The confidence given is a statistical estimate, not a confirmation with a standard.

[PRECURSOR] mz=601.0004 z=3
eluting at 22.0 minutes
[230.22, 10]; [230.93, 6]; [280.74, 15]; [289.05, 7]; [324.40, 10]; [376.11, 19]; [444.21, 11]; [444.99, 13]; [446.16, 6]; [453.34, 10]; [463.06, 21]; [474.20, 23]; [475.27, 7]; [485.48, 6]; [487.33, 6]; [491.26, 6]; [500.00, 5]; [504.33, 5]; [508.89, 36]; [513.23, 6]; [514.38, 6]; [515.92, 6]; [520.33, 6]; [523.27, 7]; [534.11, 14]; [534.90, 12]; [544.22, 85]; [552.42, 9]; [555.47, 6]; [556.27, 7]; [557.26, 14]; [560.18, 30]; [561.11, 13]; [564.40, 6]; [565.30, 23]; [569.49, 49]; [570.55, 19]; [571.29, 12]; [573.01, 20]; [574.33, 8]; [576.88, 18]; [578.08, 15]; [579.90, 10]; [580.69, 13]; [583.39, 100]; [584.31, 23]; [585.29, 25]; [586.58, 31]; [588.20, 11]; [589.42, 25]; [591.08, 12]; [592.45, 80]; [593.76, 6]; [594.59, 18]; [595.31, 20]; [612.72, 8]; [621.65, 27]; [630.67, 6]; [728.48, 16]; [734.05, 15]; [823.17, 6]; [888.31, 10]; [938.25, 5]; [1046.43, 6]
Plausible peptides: {"(tmt)-RPESAPAESSPSK(tmt)": 0.95}
Modified residues: a TMT 6/10/11-plex tag on the N-terminus and a TMT 6/10/11-plex tag on K13
Elemental formula: C71[13C]8H131N19[15N]2O26
Measured neutral mass: 1799.979 Da
Peaks accounted for: {"y3": 560.18, "b10++": 621.65, "y2": 463.06, "y1": 376.11, "y3++": 280.74, "y5": 734.05, "b8++": 534.11, "y3 isotope": 561.11, "b7": 938.25}

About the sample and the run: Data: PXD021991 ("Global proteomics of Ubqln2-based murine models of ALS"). Species listed for the study: Homo sapiens and Mus musculus. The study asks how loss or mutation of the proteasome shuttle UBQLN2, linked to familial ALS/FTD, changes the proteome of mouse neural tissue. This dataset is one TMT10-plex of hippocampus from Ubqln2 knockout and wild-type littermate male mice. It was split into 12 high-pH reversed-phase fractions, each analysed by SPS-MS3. Conditions of this sample: material: hippocampus; tmt channels: Ubqln2 knockout and wild type littermates mixed; method: TMT10-plex SPS-MS3, Orbitrap Fusion; fraction: 10. Protease used: trypsin. Peptides were fragmented with CID. Fragment masses are of low resolution, good to about 0.5 m/z.